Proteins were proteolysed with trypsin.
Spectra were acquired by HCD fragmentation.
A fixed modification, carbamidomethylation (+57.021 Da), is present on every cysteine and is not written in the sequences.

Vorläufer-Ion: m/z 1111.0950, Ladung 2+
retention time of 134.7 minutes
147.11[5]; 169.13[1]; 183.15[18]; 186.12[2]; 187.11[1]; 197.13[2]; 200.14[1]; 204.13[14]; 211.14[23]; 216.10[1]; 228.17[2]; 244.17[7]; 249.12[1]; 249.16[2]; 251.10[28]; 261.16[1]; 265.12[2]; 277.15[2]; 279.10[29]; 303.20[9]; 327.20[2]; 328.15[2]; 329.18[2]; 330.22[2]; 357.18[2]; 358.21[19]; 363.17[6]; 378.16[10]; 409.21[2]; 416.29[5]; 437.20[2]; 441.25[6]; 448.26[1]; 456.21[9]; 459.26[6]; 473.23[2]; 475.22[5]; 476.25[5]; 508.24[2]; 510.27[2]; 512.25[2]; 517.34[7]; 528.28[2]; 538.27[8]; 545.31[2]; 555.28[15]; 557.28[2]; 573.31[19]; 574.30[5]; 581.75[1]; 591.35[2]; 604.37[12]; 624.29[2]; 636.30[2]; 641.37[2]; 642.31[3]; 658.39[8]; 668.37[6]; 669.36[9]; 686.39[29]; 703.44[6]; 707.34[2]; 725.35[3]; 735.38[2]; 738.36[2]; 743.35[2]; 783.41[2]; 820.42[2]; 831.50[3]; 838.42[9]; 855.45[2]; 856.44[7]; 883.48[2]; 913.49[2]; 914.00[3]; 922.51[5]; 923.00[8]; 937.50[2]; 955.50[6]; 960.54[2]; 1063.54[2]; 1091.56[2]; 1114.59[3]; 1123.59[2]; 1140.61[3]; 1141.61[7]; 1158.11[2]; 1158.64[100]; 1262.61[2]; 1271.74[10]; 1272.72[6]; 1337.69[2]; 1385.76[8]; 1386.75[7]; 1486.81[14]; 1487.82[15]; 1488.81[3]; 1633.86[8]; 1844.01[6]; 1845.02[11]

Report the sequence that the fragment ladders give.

The precursor is at m/z 1111.0950, its charge is 2+, and its neutral mass is 2220.175 Da.

The y series is read from the C-terminus and starts from water plus a proton (19.018):
y1 147.11: +128.09 = K
y2 204.13: +57.02 = G
y3 303.20: +99.07 = V
y4 416.29: +113.09 = L/I
y5 517.34: +101.05 = T
y6 604.37: +87.03 = S
y7 703.44: +99.07 = V
y8 831.50: +128.06 = Q
y9 960.54: +129.04 = E
y11 1158.64: +198.10 = maybe P + T; order not shown
y12 1271.74: +113.10 = L/I
y? 1486.81: +215.07 = a gap, left open
y? 1633.86: +147.05 = F
y? 1844.01: +210.15 = maybe L/I + P; order not shown
Interval from the last y ion to the full peptide (MH+): 377.17 = a gap, left open

With a proton (1.007) as the starting point, the b ladder from the N-terminus reads:
b2 279.10: +278.09 = maybe D + Y, or F + M, or M + M(+15.99); order not shown
b3 378.16: +99.06 = V
b4 475.22: +97.06 = P
b6 735.38: +260.16 = maybe F + L/I; order not shown
b? 1063.54: +328.16 = a gap, left open

From b 475.22, y 1633.86 and the neutral mass: 113.11 = L/I

The steps fix [gap 278.09]VPLF[gap 215.07]L[gap 198.10]EQVSTLVGK, where a mass stands for residues that they leave open. Mass does not tell L from I, so L stands for either.

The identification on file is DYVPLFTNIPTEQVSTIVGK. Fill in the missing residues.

- DY: calculated 278.090, observed 278.09
- TN: calculated 215.091, observed 215.07
- PT: calculated 198.100, observed 198.10
Whole peptide: calculated 2220.168 Da, measured 2220.175.

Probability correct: 99%
Peak labels: y1+ = 147.11; int VP-CO = 169.13; int PL-CO = 183.15; y2-H2O+ = 186.12; y2-NH3+ = 187.11; int VP = 197.13; y2+ = 204.13; int PL = 211.14; int TN = 216.10; int FT = 249.12; a2+ = 251.10; b2+ = 279.10; y3+ = 303.20; int PTE = 328.15; int TNI = 329.18; int EQV = 357.18; int PLF = 358.21; int FTN = 363.17; b3+ = 378.16; y4+ = 416.29; int PTEQ = 456.21; int PLFT = 459.26; b4+ = 475.22; int LFTN = 476.25; y5+ = 517.34; int PTEQV = 555.28; int PLFTN = 573.31; y6+ = 604.37; int PTEQVS = 642.31; int PLFTNI = 686.39; y7+ = 703.44; b6+ = 735.38; y8+ = 831.50; y17-H2O++ = 913.49; y17-NH3++ = 914.00; y17++ = 922.51; y17++ 13C = 923.00; y9+ = 960.54; b9+ = 1063.54; y11-H2O+ = 1140.61; y11-NH3+ = 1141.61; y11+ = 1158.64; y12+ = 1271.74; y13+ = 1385.76; y14+ = 1486.81; y14+ 13C = 1487.82; y15+ = 1633.86; y17+ = 1844.01; y17+ 13C = 1845.02